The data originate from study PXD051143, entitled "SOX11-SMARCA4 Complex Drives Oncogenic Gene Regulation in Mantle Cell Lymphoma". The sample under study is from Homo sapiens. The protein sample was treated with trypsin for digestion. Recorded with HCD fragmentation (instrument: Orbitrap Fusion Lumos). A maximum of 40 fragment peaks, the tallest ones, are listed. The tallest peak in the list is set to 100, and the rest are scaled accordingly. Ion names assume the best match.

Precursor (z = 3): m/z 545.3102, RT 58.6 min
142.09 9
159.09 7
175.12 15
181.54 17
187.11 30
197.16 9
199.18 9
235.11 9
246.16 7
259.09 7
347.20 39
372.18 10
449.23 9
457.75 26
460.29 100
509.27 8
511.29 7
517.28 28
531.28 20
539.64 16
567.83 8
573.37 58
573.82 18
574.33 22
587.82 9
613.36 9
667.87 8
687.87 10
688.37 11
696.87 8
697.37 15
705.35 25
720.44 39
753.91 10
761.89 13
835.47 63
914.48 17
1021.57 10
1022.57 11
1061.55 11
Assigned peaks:
460.29 → y4
835.47 → y7
573.37 → y5
347.20 → y3
720.44 → y6
457.75 → b7++
531.28 → b8++
914.48 → b7
539.64 → precursor-NH3+++
175.12 → y1
688.37 → y11-H2O++ isotope
1022.57 → y8 isotope
1061.55 → b8
1021.57 → y8
372.18 → internal IEE
687.87 → y11-H2O++
613.36 → b5
587.82 → b9++
449.23 → b7-NH3++
696.87 → y11++
567.83 → y9++
246.16 → y2
259.09 → internal EE
511.29 → y8++
Candidate: KIEEIK[Carboxymethyl]DFLLTAR, more likely than not, 75%; or something unlisted, less likely, 25%